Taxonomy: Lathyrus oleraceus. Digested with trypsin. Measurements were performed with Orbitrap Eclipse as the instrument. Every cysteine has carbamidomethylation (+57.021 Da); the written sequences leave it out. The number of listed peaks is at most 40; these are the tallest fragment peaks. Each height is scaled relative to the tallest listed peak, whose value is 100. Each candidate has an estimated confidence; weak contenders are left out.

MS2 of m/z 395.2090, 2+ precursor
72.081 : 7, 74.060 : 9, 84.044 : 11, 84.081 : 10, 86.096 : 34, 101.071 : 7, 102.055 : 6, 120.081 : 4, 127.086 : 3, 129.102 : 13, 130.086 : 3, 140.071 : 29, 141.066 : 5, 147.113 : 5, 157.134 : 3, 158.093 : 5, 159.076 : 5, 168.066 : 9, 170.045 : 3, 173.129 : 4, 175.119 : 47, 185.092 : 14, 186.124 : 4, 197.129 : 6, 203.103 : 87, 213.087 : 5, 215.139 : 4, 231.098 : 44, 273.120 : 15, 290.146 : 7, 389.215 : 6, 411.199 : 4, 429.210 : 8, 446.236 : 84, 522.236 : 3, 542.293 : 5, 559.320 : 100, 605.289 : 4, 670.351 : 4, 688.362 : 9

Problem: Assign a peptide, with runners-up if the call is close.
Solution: TEIGVDR (confidence 0.99)

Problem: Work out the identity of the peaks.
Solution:
175.119	y1
290.146	y2
389.215	y3
446.236	y4
559.320	y5
688.362	y6
231.098	b2
158.093	y1-17
273.120	y2-17
429.210	y4-17
542.293	y5-17
670.351	y6-18
213.087	b2-18
74.060	a1
203.103	a2
72.081	immonium V
84.044	immonium E-18
86.096	immonium L/I
102.055	immonium E

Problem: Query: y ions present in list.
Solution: y1, y2, y3, y4, y5 and y6.

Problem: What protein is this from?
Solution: Tripeptidyl-peptidase 2 (KIW84_065364, A0A9D5A9N1, Pisum sativum), residues 121 to 127.

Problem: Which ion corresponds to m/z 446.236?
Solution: m/z 446.236 is assigned as y4, that is, the last 4 residues (GVDR), charge 1+.

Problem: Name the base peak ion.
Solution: The peak at m/z 559.320 is assigned to y5, which represents the last 5 residues (IGVDR), charge 1+.